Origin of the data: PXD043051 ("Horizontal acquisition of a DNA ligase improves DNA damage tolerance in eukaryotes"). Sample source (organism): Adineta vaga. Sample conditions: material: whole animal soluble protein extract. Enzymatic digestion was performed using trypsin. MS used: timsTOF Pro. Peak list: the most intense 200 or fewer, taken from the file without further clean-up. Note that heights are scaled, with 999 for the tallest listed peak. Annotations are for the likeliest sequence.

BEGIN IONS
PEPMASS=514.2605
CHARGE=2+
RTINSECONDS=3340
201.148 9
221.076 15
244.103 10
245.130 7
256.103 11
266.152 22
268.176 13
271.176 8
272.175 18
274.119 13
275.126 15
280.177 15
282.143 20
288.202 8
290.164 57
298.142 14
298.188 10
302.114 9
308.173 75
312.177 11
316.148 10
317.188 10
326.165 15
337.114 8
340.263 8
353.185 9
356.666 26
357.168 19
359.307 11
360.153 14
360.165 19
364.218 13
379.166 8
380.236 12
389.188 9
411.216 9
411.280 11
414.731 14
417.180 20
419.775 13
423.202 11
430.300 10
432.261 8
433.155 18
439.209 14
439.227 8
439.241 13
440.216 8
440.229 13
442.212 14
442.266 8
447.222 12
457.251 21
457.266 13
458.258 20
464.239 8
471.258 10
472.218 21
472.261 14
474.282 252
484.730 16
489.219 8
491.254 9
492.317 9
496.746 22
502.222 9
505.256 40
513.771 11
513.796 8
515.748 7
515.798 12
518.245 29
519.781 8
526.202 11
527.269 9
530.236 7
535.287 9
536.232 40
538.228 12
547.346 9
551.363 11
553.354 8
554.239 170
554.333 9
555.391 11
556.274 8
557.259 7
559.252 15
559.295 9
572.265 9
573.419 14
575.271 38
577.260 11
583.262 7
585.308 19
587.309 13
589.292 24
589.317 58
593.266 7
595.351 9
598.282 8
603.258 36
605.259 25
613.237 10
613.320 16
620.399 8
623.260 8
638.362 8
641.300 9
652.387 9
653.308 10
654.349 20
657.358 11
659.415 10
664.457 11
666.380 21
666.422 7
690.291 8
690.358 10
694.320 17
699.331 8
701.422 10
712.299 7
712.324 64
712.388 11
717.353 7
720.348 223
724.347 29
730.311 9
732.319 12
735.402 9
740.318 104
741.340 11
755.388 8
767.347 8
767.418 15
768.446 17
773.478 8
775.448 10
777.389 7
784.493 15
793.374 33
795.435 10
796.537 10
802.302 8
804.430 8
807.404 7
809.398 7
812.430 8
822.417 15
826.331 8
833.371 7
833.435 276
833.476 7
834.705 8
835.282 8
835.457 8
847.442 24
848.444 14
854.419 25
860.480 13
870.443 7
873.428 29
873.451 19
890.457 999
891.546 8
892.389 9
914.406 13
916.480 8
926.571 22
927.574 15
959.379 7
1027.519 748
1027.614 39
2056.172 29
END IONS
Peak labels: int LM at 245.13 | y2-NH3 at 271.18 | int DW-CO at 274.12 | a3 at 280.18 | y2 at 288.20 | b3-H2O at 290.16 | int DW at 302.11 | b3 at 308.17 | a4 at 411.22 | int GLMD at 417.18 | int MDW at 433.16 | b4 at 439.21 | b4 iso1 at 440.22 | y3-NH3 at 457.25 | y3 at 474.28 | prec-H2O(2+) at 505.26 | b5-H2O at 536.23 | b5 at 554.24 | y4 at 589.32 | a6 at 712.32 | y5 at 720.35 | b6 at 740.32 | y6 at 833.44 | y7-NH3 at 873.43 | y7 at 890.46 | prec at 1027.52
ID: HGLMDWIR [secure]
PTMs: none
Molecular formula: C46H70N14O11S
Calculated monoisotopic mass: 1026.5069 Da
Error: -0.5 ppm
Cleavages seen: 6 of 7
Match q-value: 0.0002
Residues the ladder does not order: I7-R8